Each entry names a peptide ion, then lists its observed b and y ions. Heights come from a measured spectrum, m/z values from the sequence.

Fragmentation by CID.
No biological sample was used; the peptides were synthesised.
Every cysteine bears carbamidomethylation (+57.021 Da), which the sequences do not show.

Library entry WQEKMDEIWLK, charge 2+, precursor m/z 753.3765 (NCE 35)
260.1969: 2000 y(2)+
315.1452: 2000 b(2)+
409.6787: 1333 b(6)++
444.1878: 3333 b(3)+
446.2762: 4666 y(3)+
467.7388: 667 y(7)++
530.7421: 2000 b(8)++
531.7863: 2666 y(8)++
559.3602: 6665 y(4)+
572.2827: 5332 b(4)+
596.3076: 2000 y(9)++
623.7817: 6001 b(9)++
660.3369: 6665 y(10)++
680.3237: 5332 b(10)++
688.4028: 8667 y(5)+
703.3232: 6665 b(5)+
803.4298: 3999 y(6)+
818.3502: 3999 b(6)+
934.4703: 7334 y(7)+
947.3928: 3333 b(7)+
1060.4768: 6001 b(8)+
1062.5652: 4666 y(8)+
1191.6078: 10000 y(9)+
1246.5562: 6665 b(9)+
1359.6401: 3333 b(10)+

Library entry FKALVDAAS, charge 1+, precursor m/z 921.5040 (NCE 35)
460.2918: 300 b(4)+
559.3602: 1400 b(5)+
575.3035: 200 y(6)+
646.3406: 300 y(7)+
674.3872: 1600 b(6)+
745.4243: 3000 b(7)+
816.4614: 10000 b(8)+

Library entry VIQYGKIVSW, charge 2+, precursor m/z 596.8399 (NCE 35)
205.0972: 5386 y(1)+
213.1598: 513 b(2)+
292.1292: 4102 y(2)+
341.2183: 1282 b(3)+
391.1976: 1025 y(3)+
490.7636: 3845 y(8)++
494.7949: 2820 b(9)++
504.2816: 1025 y(4)+
561.3031: 769 b(5)+
689.3981: 2051 y(6)+
802.4822: 769 b(7)+
852.4614: 2307 y(7)+
901.5505: 4871 b(8)+
980.5200: 1794 y(8)+
988.5826: 10000 b(9)+

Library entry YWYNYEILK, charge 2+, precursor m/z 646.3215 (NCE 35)
260.1969: 300 y(2)+
333.1971: 200 y(5)++
350.1499: 3701 b(2)+
373.2809: 300 y(3)+
502.3235: 600 y(4)+
513.2133: 500 b(3)+
564.7899: 500 y(8)++
627.2562: 400 b(4)+
665.3868: 600 y(5)+
779.4298: 1801 y(6)+
790.3195: 200 b(5)+
919.3621: 200 b(6)+
942.4931: 10000 y(7)+
1032.4462: 200 b(7)+
1128.5724: 500 y(8)+
1145.5303: 400 b(8)+

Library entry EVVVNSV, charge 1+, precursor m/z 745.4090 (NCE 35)
229.1183: 500 b(2)+
319.1612: 1300 y(3)+
328.1867: 2600 b(3)+
418.2296: 3701 y(4)+
427.2551: 4800 b(4)+
517.2980: 3401 y(5)+
541.2980: 7700 b(5)+
628.3301: 10000 b(6)+

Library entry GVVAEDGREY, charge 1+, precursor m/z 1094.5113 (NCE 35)
467.2249: 100 y(3)+
524.2463: 10000 y(4)+
571.2722: 200 b(6)+
639.2733: 2500 y(5)+
768.3159: 300 y(6)+
784.3948: 2600 b(8)+
839.3530: 500 y(7)+
913.4374: 2800 b(9)+
938.4214: 400 y(8)+

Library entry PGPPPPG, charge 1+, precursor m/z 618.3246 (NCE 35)
270.1448: 1500 y(3)+
349.1870: 800 b(4)+
367.1976: 2000 y(4)+
446.2398: 400 b(5)+
464.2504: 10000 y(5)+
521.2719: 300 y(6)+
543.2925: 100 b(6)+

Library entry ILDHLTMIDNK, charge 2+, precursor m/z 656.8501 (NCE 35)
227.1754: 500 b(2)+
261.1557: 4700 y(2)+
342.2024: 400 b(3)+
376.1827: 1899 y(3)+
479.2613: 1899 b(4)+
486.2526: 2900 y(8)++
489.2667: 1500 y(4)+
526.7759: 600 b(9)++
543.7661: 6602 y(9)++
592.3453: 4299 b(5)+
600.3081: 3401 y(10)++
620.3073: 2000 y(5)+
693.3930: 1700 b(6)+
721.3549: 7598 y(6)+
824.4335: 2800 b(7)+
834.4390: 4600 y(7)+
937.5176: 4399 b(8)+
971.4979: 2100 y(8)+
1052.5444: 10000 b(9)+
1086.5248: 3899 y(9)+
1166.5874: 1100 b(10)+
1199.6089: 200 y(10)+